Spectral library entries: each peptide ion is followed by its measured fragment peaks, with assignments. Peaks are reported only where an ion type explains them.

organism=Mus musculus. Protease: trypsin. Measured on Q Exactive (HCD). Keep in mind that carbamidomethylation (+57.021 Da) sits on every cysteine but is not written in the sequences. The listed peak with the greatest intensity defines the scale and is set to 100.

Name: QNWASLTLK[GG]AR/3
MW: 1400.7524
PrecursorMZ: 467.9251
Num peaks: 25
101.071 10 a1
159.091 41 imm(W)
175.119 21 y1
225.098 11 b2-H2O
226.082 10 b2-NH3
243.108 13 b2
246.156 43 y2
301.130 7 internal-NW
301.193 13 y4^2
342.711 8 y5-H2O^2
351.717 9 y5^2
412.162 15 b3-NH3
429.186 7 b3
442.771 7 y7-H2O^2
482.213 7 b4-H2O
483.198 11 b4-NH3
488.293 100 y3
500.225 7 b4
569.246 19 b5-H2O
587.256 10 b5
601.377 86 y4
682.330 7 b6-H2O
702.425 71 y5
815.506 8 y6
902.544 8 y7
Chance of being right: 0.99

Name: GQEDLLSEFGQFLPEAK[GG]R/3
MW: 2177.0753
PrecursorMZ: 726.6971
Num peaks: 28
169.061 11 b2-NH3
175.119 4 y1
186.087 24 b2
199.108 2 internal-PE-CO
217.081 3 internal-SE
227.103 2 internal-PE
245.077 2 internal-ED
298.104 2 b3-NH3
298.140 3 internal-PEA
315.130 2 b3
333.156 6 internal-FGQ
357.698 17 y5^2
358.160 4 internal-EDL
413.130 2 b4-NH3
417.255 2 y2
430.156 2 b4
488.292 9 y3
543.241 2 b5
617.335 5 y4
656.330 2 b6
714.388 100 y5
827.471 16 y6
974.541 15 y7
1102.591 2 y8
1159.620 9 y9
1204.550 2 b11
1306.681 5 y10
1522.762 2 y12
Chance of being right: 0.99

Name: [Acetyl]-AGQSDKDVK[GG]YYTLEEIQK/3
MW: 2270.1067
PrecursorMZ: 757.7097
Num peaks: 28
171.076 15 b2
186.087 54 internal-GQ
257.160 13 y2-H2O
258.144 24 y2-NH3
275.172 25 y2
299.137 31 b3
327.133 9 internal-YY
372.177 17 internal-LEE
386.166 12 b4
388.256 21 y3
406.208 16 internal-K[GG]Y
473.224 15 internal-TLEE
517.302 21 y4
569.273 10 internal-K[GG]YY
646.340 40 y5
744.314 48 b7
759.424 50 y6
815.390 13 a8
843.381 61 b8
860.470 100 y7
943.472 8 y14^2
986.995 20 y15^2
1005.521 10 y8-H2O
1023.533 89 y8
1079.526 11 y17^2
1085.521 18 b9
1168.580 9 y9-H2O
1186.595 68 y9
Chance of being right: 0.99